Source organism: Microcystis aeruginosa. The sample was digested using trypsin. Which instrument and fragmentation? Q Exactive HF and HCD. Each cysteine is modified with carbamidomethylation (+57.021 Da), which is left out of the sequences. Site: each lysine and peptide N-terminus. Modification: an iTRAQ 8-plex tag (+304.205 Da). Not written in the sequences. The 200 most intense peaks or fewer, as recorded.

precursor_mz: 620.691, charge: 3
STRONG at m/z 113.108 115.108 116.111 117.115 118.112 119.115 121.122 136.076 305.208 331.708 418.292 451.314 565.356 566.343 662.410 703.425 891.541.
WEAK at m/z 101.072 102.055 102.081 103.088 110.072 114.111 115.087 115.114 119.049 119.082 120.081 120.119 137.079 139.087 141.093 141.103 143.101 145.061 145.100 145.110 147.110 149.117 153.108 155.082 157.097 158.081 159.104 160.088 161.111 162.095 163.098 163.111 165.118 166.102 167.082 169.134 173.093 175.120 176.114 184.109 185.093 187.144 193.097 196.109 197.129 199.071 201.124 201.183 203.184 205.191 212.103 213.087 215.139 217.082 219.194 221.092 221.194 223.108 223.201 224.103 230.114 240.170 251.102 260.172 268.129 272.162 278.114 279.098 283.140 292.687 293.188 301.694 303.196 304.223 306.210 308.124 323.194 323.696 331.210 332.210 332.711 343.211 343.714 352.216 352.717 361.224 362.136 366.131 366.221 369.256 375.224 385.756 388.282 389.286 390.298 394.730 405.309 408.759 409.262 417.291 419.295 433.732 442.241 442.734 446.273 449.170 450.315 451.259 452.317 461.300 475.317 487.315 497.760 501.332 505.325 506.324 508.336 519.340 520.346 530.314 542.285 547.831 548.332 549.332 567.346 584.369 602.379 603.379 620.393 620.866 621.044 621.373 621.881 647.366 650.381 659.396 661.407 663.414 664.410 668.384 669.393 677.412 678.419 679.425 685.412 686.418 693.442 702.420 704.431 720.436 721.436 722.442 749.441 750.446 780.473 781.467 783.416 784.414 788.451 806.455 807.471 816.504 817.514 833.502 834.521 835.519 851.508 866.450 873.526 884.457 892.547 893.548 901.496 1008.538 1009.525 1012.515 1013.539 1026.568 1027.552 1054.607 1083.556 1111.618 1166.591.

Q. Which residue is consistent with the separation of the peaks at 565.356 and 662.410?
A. The observed gap, 97.054, agrees with the residue mass of proline (P), 97.053.

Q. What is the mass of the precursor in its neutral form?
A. From (m/z − 1.00728) × 3 we get 1859.051 Da.

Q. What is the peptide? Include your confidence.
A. ITTTIGYGSPNK (near certain)

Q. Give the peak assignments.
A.
113.108	tag reporter
114.111	tag reporter
115.108	tag reporter
115.114	tag reporter
116.111	tag reporter
117.115	tag reporter
118.112	tag reporter
119.115	tag reporter
120.119	tag reporter
121.122	tag reporter
136.076	immonium Y
137.079	immonium Y isotope
145.061	int GS
157.097	int SP-CO
167.082	int SP-H2O
184.109	int PN-CO
185.093	int SP
187.144	int TI-CO
193.097	int GY-CO
197.129	int TI-H2O
212.103	int PN
215.139	int TI
221.092	int GY
278.114	int GYG
308.124	int YGS
323.194	y3-NH3^2
323.696	y3-NH3^2 isotope
331.708	y3^2
332.210	y3^2 isotope
332.711	y3^2 2nd isotope
366.221	y4-H2O^2
375.224	y4^2
390.298	a1
394.730	y5-H2O^2
418.292	b1
419.295	b1 isotope
451.314	y1
452.317	y1 isotope
501.332	b2-H2O
519.340	b2
520.346	b2 isotope
548.332	y2-NH3
549.332	y2-NH3 isotope
565.356	y2
602.379	b3-H2O
603.379	b3-H2O isotope
662.410	y3
663.414	y3 isotope
693.442	a4
703.425	b4-H2O
704.431	b4-H2O isotope
721.436	b4
722.442	b4 isotope
749.441	y4
750.446	y4 isotope
788.451	y5-H2O
806.455	y5
816.504	b5-H2O
817.514	b5-H2O isotope
834.521	b5
835.519	b5 isotope
873.526	b6-H2O
891.541	b6
892.547	b6 isotope
893.548	b6 2nd isotope
1008.538	y7-H2O
1009.525	y7-NH3
1054.607	b7
1111.618	b8

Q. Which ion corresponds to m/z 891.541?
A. The ion b6 accounts for m/z 891.541: the first 6 residues (ITTTIG), charge 1+.